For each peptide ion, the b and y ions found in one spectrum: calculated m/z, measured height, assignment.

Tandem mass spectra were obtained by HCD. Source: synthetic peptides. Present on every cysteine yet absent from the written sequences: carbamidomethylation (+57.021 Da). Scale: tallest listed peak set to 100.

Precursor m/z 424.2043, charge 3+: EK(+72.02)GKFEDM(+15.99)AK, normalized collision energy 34
147.11 82 y1
218.15 60 y2
258.14 14 b4^2
365.19 30 y3
471.22 30 y8^2
480.21 66 y4
609.25 66 y5
756.32 100 y6

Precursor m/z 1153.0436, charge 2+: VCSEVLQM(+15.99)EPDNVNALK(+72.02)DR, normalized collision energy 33
175.12 34 y1
290.15 18 y2
490.26 34 y3
575.25 12 b5
674.38 16 y5
788.43 27 y6
1001.54 36 y8
1213.62 100 y10
1342.66 38 y11
1489.70 15 y12

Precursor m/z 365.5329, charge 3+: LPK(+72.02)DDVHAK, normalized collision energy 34
147.11 100 y1
178.11 37 y3^2
211.14 11 b2
218.15 66 y2
227.64 25 y4^2
285.16 8 y5^2
355.21 89 y3
442.73 14 y7^2
454.28 11 y4
569.30 10 y5
641.31 13 b5
684.33 28 y6
884.45 31 y7

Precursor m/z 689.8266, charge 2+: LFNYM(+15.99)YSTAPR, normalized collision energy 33
175.12 28 y1
261.16 43 b2
272.17 31 y2
343.21 14 y3
375.20 18 b3
444.26 20 y4
502.73 6 y8^2
531.29 53 y5
538.27 5 b4
633.28 3 y10^2
685.30 3 b5
694.35 100 y6
841.39 47 y7
1004.45 39 y8
1118.49 58 y9
1265.56 7 y10